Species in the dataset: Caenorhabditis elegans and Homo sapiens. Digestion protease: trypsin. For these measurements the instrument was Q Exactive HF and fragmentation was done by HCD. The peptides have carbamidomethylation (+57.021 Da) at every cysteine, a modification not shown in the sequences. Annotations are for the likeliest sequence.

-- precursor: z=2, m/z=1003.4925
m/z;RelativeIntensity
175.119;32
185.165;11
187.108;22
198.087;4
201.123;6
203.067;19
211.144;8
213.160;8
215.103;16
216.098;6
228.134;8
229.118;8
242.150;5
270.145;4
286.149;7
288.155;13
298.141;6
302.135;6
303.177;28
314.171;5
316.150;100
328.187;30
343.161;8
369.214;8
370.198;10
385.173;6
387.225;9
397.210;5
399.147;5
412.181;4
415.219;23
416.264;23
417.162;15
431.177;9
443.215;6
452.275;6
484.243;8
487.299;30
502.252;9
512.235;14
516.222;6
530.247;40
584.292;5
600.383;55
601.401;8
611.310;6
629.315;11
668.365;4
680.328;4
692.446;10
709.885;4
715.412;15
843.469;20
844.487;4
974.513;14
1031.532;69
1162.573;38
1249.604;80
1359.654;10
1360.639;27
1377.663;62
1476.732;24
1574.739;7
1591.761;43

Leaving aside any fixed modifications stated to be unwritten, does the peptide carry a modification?
Nope.

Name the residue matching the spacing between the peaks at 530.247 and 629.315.
A difference of 99.068 is observed; it matches valine (V), residue mass 99.068.

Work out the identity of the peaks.
175.119 -> y1; 185.165 -> internal LV-CO; 187.108 -> internal VD-CO; 198.087 -> internal QS-H2O; 201.123 -> internal DL-CO; 203.067 -> b2; 213.160 -> internal LV; 215.103 -> internal VD; 216.098 -> internal QS; 228.134 -> internal VQ; 229.118 -> internal DL; 242.150 -> internal IQ; 286.149 -> y2-NH3; 288.155 -> a3; 298.141 -> b3-H2O; 303.177 -> y2; 314.171 -> internal VDV; 316.150 -> b3; 328.187 -> internal DLV; 343.161 -> internal DVQ; 387.225 -> a4; 397.210 -> b4-H2O; 415.219 -> b4; 416.264 -> y3; 443.215 -> internal DLVD; 487.299 -> y4; 502.252 -> a5; 512.235 -> b5-H2O; 530.247 -> b5; 600.383 -> y5; 611.310 -> b6-H2O; 629.315 -> b6; 680.328 -> y12-H2O^2+; 715.412 -> y6; 843.469 -> y7; 974.513 -> y8; 1031.532 -> y9; 1162.573 -> y10; 1249.604 -> y11; 1359.654 -> y12-H2O; 1360.639 -> y12-NH3; 1377.663 -> y12; 1476.732 -> y13; 1574.739 -> y14-NH3; 1591.761 -> y14

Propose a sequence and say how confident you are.
1. SDLVDVQSMGMQDLAIQR: 0.99

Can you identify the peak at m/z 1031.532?
It is y9 at m/z 1031.532: the last 9 residues (GMQDLAIQR), charge 1+.

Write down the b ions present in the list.
b2, b3, b4, b5 and b6.

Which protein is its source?
Protein containing ALS2cr12 (ALS2CR12) signature (B0507.8, Q22882, Caenorhabditis elegans), residues 198 to 215.

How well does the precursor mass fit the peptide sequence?
+4.8 ppm, based on a calculated m/z of 1003.4877.